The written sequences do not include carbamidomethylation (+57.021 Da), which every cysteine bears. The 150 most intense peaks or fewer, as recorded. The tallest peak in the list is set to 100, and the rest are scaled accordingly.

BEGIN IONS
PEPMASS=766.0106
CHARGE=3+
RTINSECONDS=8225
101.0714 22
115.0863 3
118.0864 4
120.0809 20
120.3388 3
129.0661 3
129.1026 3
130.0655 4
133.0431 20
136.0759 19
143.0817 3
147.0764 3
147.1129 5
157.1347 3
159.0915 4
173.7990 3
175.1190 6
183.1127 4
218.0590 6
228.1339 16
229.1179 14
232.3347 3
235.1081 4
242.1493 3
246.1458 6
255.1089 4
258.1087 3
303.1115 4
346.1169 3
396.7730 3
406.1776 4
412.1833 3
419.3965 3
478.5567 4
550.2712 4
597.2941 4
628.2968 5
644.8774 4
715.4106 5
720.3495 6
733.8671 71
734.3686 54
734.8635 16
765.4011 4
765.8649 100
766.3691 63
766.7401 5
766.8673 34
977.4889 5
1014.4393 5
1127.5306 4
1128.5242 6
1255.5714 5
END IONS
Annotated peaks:
immonium Q	101.0714
a2	115.0863
y1	118.0864
immonium F	120.0809
immonium C(cam)	133.0431
immonium Y	136.0759
b2	143.0817
y2-H2O	228.1339
y2-NH3	229.1179
y2	246.1458
b3	303.1115
internal QGC	346.1169
y3	406.1776
b11^2+	628.2968
b9	1014.4393
b10	1127.5306
b11	1255.5714
Call: AACAQLHDFLQEYGTQGCQV
ID confidence: 90%
Theoretical neutral mass: 2295.0049 Da
Mass error: +2.2 ppm
Intensity explained: 26%
Stretches of unproven order: A4-F9, E12-G17

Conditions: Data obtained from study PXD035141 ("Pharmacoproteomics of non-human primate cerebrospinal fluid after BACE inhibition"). Species of origin: Macaca mulatta. Enzyme used for proteolysis: trypsin. Peptides were fragmented with HCD and the spectra were recorded on Q Exactive.